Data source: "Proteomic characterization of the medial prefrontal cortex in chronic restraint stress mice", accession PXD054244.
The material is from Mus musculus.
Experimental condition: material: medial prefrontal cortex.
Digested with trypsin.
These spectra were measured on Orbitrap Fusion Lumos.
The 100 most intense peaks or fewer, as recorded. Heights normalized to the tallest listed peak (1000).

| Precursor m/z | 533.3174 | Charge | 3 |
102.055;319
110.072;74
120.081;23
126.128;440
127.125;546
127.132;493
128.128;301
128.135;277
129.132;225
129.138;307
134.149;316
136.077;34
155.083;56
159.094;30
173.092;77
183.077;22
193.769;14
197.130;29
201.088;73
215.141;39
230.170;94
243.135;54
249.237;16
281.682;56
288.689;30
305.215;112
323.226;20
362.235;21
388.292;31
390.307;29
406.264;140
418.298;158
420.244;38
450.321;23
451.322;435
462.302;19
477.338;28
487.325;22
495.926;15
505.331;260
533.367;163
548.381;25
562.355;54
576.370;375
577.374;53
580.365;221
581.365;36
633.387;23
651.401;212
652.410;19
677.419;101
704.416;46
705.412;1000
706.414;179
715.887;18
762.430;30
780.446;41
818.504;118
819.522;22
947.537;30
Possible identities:
  [+304.2071]-TVAELEAEK[+304.2071] (prob. 99%)
Modifications: a TMTpro tag on the N-terminus and a TMTpro tag on K9
Formula: C58[13C]14H122N12[15N]4O23
Precursor mass error: +5.2 ppm
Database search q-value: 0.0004
Protein match: NAD(P) transhydrogenase, mitochondrial (Nnt, Q61941)
Order not fixed by the main ion series: none
Annotation: 102.055 is Imm-E, 126.128 is tag reporter, 127.125 is tag reporter, 127.132 is tag reporter, 128.128 is tag reporter, 128.135 is tag reporter, 129.132 is tag reporter, 129.138 is tag reporter, 134.149 is tag reporter, 173.092 is AE-CO internal, 183.077 is AE-H2O internal, 201.088 is AE internal, 215.141 is EL-CO internal, 243.135 is EL internal, 281.682 is y2-H2O++, 305.215 is cleaved tag, 406.264 is b1+, 451.322 is y1+, 477.338 is a2+, 487.325 is b2-H2O+, 505.331 is b2+, 562.355 is y2-H2O+, 576.370 is b3+, 577.374 is b3+ M+1, 580.365 is y2+, 581.365 is y2+ M+1, 633.387 is y3-H2O+, 651.401 is y3+, 652.410 is y3+ M+1, 677.419 is a4+, 705.412 is b4+, 706.414 is b4+ M+1, 762.430 is y4-H2O+, 780.446 is y4+, 818.504 is b5+, 947.537 is b6+